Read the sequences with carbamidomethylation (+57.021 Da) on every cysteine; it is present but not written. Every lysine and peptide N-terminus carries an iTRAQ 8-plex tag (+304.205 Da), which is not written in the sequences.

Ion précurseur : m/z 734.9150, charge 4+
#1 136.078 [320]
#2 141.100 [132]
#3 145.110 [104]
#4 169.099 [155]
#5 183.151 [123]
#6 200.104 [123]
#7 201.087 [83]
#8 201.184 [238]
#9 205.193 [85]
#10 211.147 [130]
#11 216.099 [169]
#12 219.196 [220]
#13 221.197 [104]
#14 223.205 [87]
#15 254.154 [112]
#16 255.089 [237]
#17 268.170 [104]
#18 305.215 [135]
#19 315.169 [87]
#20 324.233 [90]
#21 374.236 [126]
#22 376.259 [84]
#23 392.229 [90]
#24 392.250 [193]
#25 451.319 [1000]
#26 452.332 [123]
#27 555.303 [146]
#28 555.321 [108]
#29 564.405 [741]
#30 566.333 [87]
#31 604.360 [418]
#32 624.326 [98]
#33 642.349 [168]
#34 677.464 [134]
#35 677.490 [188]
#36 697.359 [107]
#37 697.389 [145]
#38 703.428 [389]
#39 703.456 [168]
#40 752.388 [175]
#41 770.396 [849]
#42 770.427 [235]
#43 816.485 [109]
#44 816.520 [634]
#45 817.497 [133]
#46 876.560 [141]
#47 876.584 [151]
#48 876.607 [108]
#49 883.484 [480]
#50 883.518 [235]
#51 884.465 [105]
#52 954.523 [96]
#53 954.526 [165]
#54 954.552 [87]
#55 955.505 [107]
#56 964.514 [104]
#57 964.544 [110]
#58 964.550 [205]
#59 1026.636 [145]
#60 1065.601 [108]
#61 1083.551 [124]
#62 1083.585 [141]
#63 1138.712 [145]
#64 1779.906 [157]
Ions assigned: 451.32 = y1 +K, 564.41 = y2 +L, 677.49 = y3 +L, 876.58 = y5 +AQ, 1138.71 = y7 +YV, 392.25 = b1 +S, 555.30 = b2 +Y, 642.35 = b3 +S, 770.40 = b4 +Q, 883.48 = b5 +L, 954.52 = b6 +A, 1083.55 = b7 +E, 624.33 = b3-H2O, 752.39 = b4-H2O, 1779.91 = b14-H2O, 200.10 = int. AQ, 201.09 = int. AE, 216.10 = int. SQ, 315.17 = int. TNV, 136.08 = imm. Y, 305.22 = tag ion
ID: SYSQLAEETGLTNVYVAQLLK via the M+1 peak [probable, 90%]
Modified residues: only the fixed ones
Elemental formula: C118[13C]14H215N31[15N]2O41
Share of listed intensity explained: 45%
Neutral mass: 2935.631 Da (M+1 peak)

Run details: Material from Arachis hypogaea was analysed. Cleaved with trypsin. Data acquired on TripleTOF 5600.